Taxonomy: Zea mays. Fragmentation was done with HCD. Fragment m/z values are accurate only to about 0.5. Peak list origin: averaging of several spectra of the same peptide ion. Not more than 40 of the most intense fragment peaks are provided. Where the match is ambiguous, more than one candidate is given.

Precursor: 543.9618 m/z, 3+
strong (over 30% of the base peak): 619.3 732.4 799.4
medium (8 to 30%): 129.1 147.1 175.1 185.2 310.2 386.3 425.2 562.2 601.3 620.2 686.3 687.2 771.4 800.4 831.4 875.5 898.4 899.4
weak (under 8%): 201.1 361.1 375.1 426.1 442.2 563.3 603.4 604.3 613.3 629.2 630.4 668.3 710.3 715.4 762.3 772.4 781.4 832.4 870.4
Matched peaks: 175.1 -> y1 | 562.2 -> y5 | 619.3 -> y6 | 310.2 -> y6++ | 732.4 -> y7 | 831.4 -> y8 | 603.4 -> y12++ | 425.2 -> b4 | 629.2 -> b6 | 686.3 -> b7 | 799.4 -> b8 | 898.4 -> b9 | 715.4 -> y7-NH3 | 668.3 -> b7-H2O | 781.4 -> b8-H2O | 601.3 -> y6-H2O or a6 | 563.3 -> y5 13C | 620.2 -> y6 13C | 687.2 -> b7 13C | 800.4 -> b8 13C | 832.4 -> y8 13C | 899.4 -> b9 13C
Hits:
#1 TSHVGFGLVLGSDGKR (near certain, 99%)
PTMs: none; Chemical formula: C71H116N22O22; Monoisotopic mass: 1628.8635 Da; Explained intensity: 77%; Backbone bonds with an ion: 8 of 15; Order not shown by the fragments: T1-V4, G5-F6, S12-K15